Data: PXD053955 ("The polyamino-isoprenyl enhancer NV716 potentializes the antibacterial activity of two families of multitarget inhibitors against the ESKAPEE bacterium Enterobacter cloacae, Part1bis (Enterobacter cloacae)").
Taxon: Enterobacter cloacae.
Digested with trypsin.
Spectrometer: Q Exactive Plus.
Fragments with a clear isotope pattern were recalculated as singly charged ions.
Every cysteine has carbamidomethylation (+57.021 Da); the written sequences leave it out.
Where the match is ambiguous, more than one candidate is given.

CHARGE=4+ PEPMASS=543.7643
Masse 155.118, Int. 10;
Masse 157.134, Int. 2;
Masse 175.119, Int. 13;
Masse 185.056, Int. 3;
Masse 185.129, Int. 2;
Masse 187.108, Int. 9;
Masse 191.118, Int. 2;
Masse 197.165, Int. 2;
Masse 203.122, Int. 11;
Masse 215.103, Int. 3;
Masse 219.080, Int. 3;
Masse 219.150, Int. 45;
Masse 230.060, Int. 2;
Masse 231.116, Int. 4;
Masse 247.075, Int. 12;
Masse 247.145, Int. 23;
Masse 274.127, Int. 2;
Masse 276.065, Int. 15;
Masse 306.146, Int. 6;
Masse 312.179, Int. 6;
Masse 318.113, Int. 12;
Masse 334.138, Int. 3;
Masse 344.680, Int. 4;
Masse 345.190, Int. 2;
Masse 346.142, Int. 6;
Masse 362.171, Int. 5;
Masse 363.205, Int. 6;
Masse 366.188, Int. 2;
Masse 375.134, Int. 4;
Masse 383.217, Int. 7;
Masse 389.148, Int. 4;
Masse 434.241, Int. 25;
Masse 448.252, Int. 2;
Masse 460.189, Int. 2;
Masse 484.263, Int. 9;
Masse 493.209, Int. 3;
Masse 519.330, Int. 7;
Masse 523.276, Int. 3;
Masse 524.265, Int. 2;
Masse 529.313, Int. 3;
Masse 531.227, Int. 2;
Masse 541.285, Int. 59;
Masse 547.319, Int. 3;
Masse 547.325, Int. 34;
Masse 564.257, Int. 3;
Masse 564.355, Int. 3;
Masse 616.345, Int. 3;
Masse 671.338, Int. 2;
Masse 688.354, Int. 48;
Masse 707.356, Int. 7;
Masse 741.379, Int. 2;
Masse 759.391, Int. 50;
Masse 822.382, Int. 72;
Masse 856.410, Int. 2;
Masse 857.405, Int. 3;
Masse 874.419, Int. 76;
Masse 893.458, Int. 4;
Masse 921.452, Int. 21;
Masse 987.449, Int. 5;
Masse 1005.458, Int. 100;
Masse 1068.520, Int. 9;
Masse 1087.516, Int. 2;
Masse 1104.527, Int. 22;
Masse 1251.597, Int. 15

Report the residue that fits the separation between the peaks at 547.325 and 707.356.
For a gap of 160.031, the match is cysteine (C) with carbamidomethylation, with residue mass 160.031.

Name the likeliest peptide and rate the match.
KYAALCDVFVMDAFGTAHR, 0.99

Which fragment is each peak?
internal AL-CO = 157.134, y1 = 175.119, internal AL = 185.129, internal DV-CO = 187.108, internal VM-CO = 203.122, internal DV = 215.103, internal MD-CO = 219.080, internal VF-CO = 219.150, internal VM = 231.116, internal MD = 247.075, internal VF = 247.145, internal CD = 276.065, internal YAA = 306.146, y2 = 312.179, internal MDA = 318.113, internal DAF = 334.138, y6++ = 344.680, b3-H2O = 345.190, internal VMD = 346.142, internal DVF = 362.171, b3 = 363.205, y3-NH3 = 366.188, internal CDV = 375.134, y3 = 383.217, internal LCD = 389.148, b4 = 434.241, internal ALCD = 460.189, y4 = 484.263, internal FVMD = 493.209, a5 = 519.330, y5-H2O = 523.276, b5-H2O = 529.313, y5 = 541.285, b5 = 547.325, y6 = 688.354, b6 = 707.356, y7-H2O = 741.379, y7 = 759.391, b7 = 822.382, y8-H2O = 856.410, y8 = 874.419, a8 = 893.458, b8 = 921.452, y9-H2O = 987.449, y9 = 1005.458, b9 = 1068.520, y10 = 1104.527, y11 = 1251.597

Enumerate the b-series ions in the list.
b3, b4, b5, b6, b7, b8 and b9.

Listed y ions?
y1, y2, y3, y4, y5, y6, y7, y8, y9, y10 and y11.

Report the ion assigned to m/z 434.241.
The peak at m/z 434.241 comes from b4, that is, the first 4 residues (KYAA), charge 1+.